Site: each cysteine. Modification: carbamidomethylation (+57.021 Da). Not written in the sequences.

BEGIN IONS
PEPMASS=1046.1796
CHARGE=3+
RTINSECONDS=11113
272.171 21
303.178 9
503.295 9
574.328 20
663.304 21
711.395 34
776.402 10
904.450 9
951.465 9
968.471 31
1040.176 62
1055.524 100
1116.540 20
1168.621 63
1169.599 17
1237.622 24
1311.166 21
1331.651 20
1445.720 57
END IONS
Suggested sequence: GSDAGKFLQGQLTCNINYLSQEHASLGAR with an M+1 precursor (prob. 85%); something else (prob. 15%)
Mods: only the fixed ones
Cleavages seen: 11 of 28
Order not fixed by the main ion series: G1-F7, G10-I16, S20-E22, S25-L26, G27-R29
Explained peaks: 303.178 is y3 +GAR, 503.295 is y5 +SL, 574.328 is y6 +A, 711.395 is y7 +H, 1055.524 is y10 +SQE, 1168.621 is y11 +L, 1331.651 is y12 +Y, 1445.720 is y13 +N, 1116.540 is y20^2+, 663.304 is b7, 776.402 is b8 +L, 904.450 is b9 +Q, 951.465 is y9-NH3, 1040.176 is parent-NH3^3+

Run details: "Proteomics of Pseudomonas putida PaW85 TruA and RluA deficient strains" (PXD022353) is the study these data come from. The sample was obtained from Pseudomonas putida KT2440. Experimental condition: strain: PaW85 (KT2440 isogenic); material: whole cells; genotype: truA deletion; medium: M9 glucose + casamino acids; time: mid-log phase. The peptides result from digestion with trypsin. Source instrument: LTQ Orbitrap XL.